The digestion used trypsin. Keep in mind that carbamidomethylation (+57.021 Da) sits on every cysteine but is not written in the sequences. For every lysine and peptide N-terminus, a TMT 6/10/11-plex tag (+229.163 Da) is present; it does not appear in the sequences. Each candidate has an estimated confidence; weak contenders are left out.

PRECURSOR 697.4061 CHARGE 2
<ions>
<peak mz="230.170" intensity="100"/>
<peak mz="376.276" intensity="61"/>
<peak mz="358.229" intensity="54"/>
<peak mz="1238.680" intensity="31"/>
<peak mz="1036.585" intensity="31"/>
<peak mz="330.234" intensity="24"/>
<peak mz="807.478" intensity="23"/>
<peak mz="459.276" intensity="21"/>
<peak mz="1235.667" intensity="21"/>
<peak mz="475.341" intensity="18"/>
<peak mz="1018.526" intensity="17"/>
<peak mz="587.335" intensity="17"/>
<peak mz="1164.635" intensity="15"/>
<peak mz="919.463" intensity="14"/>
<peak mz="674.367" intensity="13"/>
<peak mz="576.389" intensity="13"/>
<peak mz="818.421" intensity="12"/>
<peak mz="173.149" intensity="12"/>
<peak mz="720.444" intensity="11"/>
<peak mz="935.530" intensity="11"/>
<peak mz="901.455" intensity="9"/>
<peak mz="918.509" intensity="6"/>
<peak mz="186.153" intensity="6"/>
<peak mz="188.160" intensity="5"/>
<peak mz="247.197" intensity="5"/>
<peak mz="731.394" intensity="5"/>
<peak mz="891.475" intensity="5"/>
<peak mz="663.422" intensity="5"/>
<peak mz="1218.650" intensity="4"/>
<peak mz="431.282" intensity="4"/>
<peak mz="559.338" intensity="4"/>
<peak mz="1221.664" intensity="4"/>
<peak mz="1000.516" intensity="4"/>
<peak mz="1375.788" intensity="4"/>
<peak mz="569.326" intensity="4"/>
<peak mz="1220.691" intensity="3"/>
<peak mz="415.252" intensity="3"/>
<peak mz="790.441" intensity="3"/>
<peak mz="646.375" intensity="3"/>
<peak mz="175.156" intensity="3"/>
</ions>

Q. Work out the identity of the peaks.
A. 376.276 -> y1 +K, 475.341 -> y2 +V, 576.389 -> y3 +T, 663.422 -> y4 +S, 720.444 -> y5 +G, 807.478 -> y6 +S, 935.530 -> y7 +Q, 1036.585 -> y8 +T, 358.229 -> b1 +Q, 459.276 -> b2 +T, 587.335 -> b3 +Q, 674.367 -> b4 +S, 731.394 -> b5 +G, 818.421 -> b6 +S, 919.463 -> b7 +T, 1018.526 -> b8 +V, 790.441 -> y6-NH3, 918.509 -> y7-NH3, 569.326 -> b3-H2O, 901.455 -> b7-H2O, 1000.516 -> b8-H2O, 330.234 -> a1, 431.282 -> a2, 559.338 -> a3, 646.375 -> a4, 891.475 -> a7, 230.170 -> tag ion

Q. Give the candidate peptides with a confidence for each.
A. QTQSGSTVK
P(correct): 99%
Not ruled out: none found

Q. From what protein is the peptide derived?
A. Protease 1 (P15636, Achromobacter lyticus), residues 303 to 311.

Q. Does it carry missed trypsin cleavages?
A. No.

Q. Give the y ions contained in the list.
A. y1, y2, y3, y4, y5, y6, y7 and y8.

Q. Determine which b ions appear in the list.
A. b1, b2, b3, b4, b5, b6, b7 and b8.